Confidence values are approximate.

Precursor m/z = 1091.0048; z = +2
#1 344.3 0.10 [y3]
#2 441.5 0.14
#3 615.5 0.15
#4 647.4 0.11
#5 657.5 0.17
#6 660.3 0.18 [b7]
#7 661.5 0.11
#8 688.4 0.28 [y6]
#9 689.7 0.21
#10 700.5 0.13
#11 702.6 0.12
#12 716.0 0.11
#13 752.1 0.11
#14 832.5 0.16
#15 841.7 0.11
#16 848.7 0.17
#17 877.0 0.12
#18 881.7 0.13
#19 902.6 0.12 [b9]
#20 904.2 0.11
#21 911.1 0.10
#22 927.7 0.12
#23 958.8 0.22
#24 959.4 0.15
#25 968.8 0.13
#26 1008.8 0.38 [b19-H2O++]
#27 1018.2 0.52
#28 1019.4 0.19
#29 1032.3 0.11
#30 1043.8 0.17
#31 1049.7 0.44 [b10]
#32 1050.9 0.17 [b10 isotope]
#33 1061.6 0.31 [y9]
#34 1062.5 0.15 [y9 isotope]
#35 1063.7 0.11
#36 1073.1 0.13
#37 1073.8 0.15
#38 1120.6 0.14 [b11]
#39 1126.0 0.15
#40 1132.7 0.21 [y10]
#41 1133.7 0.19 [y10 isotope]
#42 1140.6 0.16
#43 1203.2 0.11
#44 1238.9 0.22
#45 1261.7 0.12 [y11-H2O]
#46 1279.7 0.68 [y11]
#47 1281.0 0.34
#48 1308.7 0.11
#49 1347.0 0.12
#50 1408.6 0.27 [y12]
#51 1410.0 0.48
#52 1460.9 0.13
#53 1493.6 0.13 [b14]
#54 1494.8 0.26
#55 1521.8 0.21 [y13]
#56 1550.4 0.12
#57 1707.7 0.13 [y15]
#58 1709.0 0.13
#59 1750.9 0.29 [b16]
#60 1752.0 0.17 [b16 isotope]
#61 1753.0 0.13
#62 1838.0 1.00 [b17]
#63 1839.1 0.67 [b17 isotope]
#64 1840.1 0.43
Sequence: LAAFADALEFADEEKESPVE, probability 90%
PTMs: none
Chemical formula: C97H145N21O36
Calculated monoisotopic mass: 2180.0161 Da
Precursor error: -9.7 ppm
Intensity explained: 47%
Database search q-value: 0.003
Cleavage: one end was not made by the enzyme
Order taken from the database: L1-A5, D6-A7, D12-E14, K15-E16, P18-E20

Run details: Organism of origin: Homo sapiens. Digestion enzyme: trypsin. Instrument and fragmentation method: LTQ Orbitrap Velos, CID. The fragment scans are low resolution (about ±0.5 m/z).